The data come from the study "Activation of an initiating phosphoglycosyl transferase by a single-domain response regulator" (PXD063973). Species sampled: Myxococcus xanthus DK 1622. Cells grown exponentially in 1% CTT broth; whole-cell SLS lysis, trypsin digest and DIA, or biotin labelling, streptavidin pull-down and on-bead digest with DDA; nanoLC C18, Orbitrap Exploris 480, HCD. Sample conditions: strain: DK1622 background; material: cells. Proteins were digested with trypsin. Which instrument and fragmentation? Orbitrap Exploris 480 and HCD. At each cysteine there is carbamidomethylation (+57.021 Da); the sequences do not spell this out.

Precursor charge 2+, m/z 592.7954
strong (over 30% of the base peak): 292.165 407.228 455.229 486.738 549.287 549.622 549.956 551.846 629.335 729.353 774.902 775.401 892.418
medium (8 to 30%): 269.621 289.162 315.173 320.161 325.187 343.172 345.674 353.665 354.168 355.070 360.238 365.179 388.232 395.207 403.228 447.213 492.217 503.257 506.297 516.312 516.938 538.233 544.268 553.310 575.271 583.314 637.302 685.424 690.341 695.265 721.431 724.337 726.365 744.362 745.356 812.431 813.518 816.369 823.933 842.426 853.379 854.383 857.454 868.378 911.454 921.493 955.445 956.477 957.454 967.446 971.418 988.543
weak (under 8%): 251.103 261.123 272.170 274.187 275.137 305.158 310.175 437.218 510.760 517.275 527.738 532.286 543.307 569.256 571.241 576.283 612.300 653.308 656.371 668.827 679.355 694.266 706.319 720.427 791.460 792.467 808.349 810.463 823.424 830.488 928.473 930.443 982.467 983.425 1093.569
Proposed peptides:
#1 ARDYFYRPP: 0.85
Mods: none | Formula: C56H77N15O14 | Error: -1.0 ppm | Bonds covered: 6 of 8 | Protein's organism: Myxococcus xanthus | Measured neutral mass: 1183.576 Da | Specificity: one end was not made by the enzyme
Peak identities: 315.17: a3, 343.17: b3, 486.74: b7 2+, 532.29: y4, 653.31: b5, 679.36: y5, 816.37: b6, 842.43: y6, 955.45: b7-NH3, 957.45: y7